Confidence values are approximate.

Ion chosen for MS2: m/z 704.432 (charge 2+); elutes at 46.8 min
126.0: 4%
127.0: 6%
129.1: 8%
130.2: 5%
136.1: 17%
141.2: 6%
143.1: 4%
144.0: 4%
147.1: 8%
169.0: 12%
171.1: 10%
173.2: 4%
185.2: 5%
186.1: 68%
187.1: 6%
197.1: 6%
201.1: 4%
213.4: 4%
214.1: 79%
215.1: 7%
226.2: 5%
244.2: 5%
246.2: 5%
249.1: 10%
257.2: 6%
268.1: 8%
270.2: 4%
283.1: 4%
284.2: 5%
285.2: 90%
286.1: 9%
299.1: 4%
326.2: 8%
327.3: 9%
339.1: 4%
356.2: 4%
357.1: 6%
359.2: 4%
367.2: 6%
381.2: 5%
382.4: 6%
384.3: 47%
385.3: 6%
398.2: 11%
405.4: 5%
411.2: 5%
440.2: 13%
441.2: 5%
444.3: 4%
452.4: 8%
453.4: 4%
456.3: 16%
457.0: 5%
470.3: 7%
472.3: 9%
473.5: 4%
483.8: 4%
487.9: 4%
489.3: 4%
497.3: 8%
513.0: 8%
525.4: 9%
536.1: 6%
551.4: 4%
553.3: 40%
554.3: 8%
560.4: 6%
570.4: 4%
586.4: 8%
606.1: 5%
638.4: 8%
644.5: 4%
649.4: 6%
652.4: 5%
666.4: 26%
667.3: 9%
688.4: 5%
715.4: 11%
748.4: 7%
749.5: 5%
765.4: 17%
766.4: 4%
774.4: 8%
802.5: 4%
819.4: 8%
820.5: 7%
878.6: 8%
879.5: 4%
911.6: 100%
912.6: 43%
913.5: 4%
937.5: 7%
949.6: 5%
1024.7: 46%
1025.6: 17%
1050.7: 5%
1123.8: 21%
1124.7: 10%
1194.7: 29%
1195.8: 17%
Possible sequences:
#1 NVAVLPVENIIVK (99%)
Mods: none | Calculated monoisotopic mass: 1406.8497 Da | Matched intensity: 61% | Cleavages seen: 9 of 12 | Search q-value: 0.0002 | Source protein: Copper amine oxidase domain protein (Ccel_1126, B8HZY4) | Position in protein: 99-111 | Precursor neutral mass: 1406.849 Da | Order taken from the database: N1-V2, P6-V7
Assigned peaks: y8 911.6; b3 285.2; b2 214.1; a2 186.1; b4 384.3; y9 1024.7; y8 M+1 912.6; y10-H2O++ 553.3; y11 1194.7; y10 1123.8; y11 M+1 1195.8; y9 M+1 1025.6; y8++ 456.3; y6 715.4; y10 M+1 1124.7; y4 472.3; y5 586.4; y12-H2O++ 638.4; y1-H2O 129.1; y1 147.1; b5 497.3; b3-NH3 268.1; a3 257.2; b2-NH3 197.1; b4-NH3 367.2; b4 M+1 385.3; y2 246.2; a4 356.2; y4 M+1 473.5

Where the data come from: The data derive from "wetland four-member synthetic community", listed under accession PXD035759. Sample conditions: organism: Ruminiclostridium cellulolyticum + Desulfovibrio vulgaris + Methanospirillum hungatei + Methanosaeta concilii; strain: H10 + Hildenborough + JF-1 + GP6; material: cells (quad-culture cell pellet); medium: modified VM medium with 10 g/L cellulose. The enzyme used for digestion was trypsin. Instrument and fragmentation method: LTQ Orbitrap Elite, HCD. Fragment masses are of low resolution, good to about 0.5 m/z.